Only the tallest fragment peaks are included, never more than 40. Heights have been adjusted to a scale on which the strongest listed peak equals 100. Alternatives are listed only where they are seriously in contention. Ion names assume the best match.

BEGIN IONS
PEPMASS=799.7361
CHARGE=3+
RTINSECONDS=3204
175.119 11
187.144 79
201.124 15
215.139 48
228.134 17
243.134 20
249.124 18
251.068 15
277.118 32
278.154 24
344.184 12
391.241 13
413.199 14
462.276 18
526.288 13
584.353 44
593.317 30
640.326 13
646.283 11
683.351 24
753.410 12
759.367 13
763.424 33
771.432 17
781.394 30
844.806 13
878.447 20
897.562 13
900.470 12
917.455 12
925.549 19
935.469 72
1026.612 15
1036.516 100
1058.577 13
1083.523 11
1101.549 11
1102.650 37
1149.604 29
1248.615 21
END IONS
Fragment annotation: a2 187.144, int. SI 201.124, b2 215.139, int. IN 228.134, int. LE 243.134, y2 278.154, b3 344.184, y3 391.241, b4-H2O 413.199, y4 462.276, b5-H2O 526.288, y5 593.317, b6-H2O 640.326, b7-H2O 753.410, y7 763.424, b7 771.432, y8 878.447, b8 900.470, y9-H2O 917.455, y9 935.469, y10 1036.516, b10-H2O 1083.523, b10 1101.549, y11 1149.604, b11 1248.615
Putative IDs:
* TLESINLESNFLTGDGIMAIMK 99%
Formula: C104H173N25O35S2 | Error: -4.3 ppm | Bonds covered: 14 of 21 | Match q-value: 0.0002 | Observed mass: 2396.186 Da | Residues the ladder does not order: T1-L2, S4-L7, S9-N10, G16-I17, M21-K22

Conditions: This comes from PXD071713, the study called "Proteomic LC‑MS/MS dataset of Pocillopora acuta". Biological source: Pocillopora acuta. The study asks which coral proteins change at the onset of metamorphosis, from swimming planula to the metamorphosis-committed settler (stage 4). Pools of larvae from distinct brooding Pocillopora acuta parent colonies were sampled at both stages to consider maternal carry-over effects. Conditions of this sample: material: whole larvae (pool of 10); time: stage 4 settler. For digestion, trypsin was used. Peptides were fragmented with HCD and the spectra were recorded on Q Exactive HF.